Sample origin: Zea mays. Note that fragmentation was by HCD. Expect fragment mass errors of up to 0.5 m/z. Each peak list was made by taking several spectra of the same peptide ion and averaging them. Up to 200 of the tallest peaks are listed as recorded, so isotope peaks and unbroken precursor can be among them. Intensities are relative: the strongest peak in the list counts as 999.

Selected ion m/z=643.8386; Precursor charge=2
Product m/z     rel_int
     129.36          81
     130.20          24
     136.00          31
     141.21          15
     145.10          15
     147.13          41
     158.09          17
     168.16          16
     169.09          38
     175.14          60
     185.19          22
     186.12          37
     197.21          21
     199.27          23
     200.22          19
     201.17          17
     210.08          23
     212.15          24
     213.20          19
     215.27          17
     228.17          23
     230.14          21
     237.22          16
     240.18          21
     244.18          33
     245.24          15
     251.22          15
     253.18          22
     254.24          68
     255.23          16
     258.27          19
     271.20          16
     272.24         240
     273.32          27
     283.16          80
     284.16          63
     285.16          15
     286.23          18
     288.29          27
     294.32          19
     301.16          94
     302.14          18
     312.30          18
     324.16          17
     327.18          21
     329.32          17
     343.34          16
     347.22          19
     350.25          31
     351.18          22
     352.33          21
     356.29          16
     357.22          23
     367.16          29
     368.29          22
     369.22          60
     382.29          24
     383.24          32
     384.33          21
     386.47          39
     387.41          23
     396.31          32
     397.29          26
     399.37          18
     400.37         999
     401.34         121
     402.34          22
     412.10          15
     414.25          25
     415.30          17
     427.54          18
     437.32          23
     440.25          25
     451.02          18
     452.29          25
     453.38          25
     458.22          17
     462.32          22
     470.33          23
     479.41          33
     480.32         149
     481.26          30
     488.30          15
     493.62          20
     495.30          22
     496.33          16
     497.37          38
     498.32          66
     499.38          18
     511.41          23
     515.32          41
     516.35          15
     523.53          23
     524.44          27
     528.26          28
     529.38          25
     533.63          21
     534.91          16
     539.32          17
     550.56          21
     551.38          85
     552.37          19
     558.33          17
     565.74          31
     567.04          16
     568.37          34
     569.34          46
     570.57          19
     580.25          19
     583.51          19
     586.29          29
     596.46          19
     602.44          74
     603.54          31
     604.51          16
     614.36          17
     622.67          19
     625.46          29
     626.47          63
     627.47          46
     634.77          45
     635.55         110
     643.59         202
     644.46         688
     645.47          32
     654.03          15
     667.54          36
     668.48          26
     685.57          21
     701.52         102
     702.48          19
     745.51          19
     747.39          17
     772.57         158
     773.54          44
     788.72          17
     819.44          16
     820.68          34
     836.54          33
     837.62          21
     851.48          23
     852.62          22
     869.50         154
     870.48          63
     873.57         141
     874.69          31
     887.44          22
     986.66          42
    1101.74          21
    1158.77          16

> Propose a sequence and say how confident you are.
QGDLTAVSDPRK
Est. probability: 99%

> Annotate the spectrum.
147.13 [y1 +K]; 400.37 [y3 +PR]; 602.44 [y5 +SD]; 701.52 [y6 +V]; 772.57 [y7 +A]; 873.57 [y8 +T]; 986.66 [y9 +L]; 1101.74 [y10 +D]; 551.38 [y10^2]; 186.12 [b2 +QG]; 301.16 [b3 +D]; 414.25 [b4 +L]; 586.29 [b6 +TA]; 685.57 [b7 +V]; 887.44 [b9 +SD]; 169.09 [b2-17]; 283.16 [b3-18]; 396.31 [b4-18]; 568.37 [b6-18]; 569.34 [b6-17]; 667.54 [b7-18]; 869.50 [b9-18]; 401.34 [y3 iso1]; 603.54 [y5 iso1]; 702.48 [y6 iso1]; 773.54 [y7 iso1]; 874.69 [y8 iso1]

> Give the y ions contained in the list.
y1, y3, y5, y6, y7, y8, y9 and y10.